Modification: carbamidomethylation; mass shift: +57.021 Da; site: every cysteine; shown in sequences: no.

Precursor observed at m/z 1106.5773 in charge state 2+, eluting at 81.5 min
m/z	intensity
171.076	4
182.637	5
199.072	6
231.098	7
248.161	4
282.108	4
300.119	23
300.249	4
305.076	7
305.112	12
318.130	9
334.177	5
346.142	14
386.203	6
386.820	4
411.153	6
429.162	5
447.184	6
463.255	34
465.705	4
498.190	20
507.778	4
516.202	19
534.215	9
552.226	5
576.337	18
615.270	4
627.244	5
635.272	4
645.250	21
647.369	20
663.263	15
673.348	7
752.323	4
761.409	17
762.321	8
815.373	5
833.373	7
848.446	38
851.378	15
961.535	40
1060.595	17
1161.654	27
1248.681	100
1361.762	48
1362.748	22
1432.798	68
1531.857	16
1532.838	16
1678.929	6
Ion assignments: y(2) +TK at 248.161, y(4) +SQ at 463.255, y(5) +L at 576.337, y(6) +A at 647.369, y(7) +N at 761.409, y(8) +S at 848.446, y(9) +I at 961.535, y(10) +V at 1060.595, y(11) +T at 1161.654, y(12) +S at 1248.681, y(13) +I at 1361.762, y(14) +A at 1432.798, y(15) +V at 1531.857, y(16) +F at 1678.929, b(3) +EST at 318.130, b(8) at 851.378, b(2)-H2O at 199.072, b(3)-H2O at 300.119, b(4)-H2O at 429.162, b(5)-H2O at 516.202, b(6)-H2O at 663.263, b(7)-H2O at 762.321, b(8)-H2O at 833.373, int. TE at 231.098, int. SFV at 334.177, int. ISNA at 386.203
Best hit: ESTESFVAISTVISNALSQTK
ID confidence: confident
Alternatives: -
PTMs: none
Chemical formula: C95H158N24O36
Calculated monoisotopic mass: 2211.1271 Da
Mass error: +5.9 ppm
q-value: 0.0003
From protein: glutamate-5-semialdehyde dehydrogenase (SMACR_08386, A0A8S8ZL34)
Location: 158-178
Residues the ladder does not order: E1-T3, E4-S5, S18-Q19, T20-K21

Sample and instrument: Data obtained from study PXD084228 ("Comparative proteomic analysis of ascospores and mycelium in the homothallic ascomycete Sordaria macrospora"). The material is from Sordaria macrospora. Mycelium (liquid SWG, 4 days) or ascospores (solid SWG, 9-12 days) ground in liquid nitrogen, lysed; 12% SDS-PAGE lanes cut into 6 slices, in-gel digestion, C18 STAGE tips; nanoLC C18 on Q Exactive HF, data-dependent top-10 HCD. Conditions of this sample: genotype: wild type; medium: SWG medium. The protein sample was treated with trypsin for digestion. The fragmentation method was HCD, and the measurements were made on Q Exactive HF.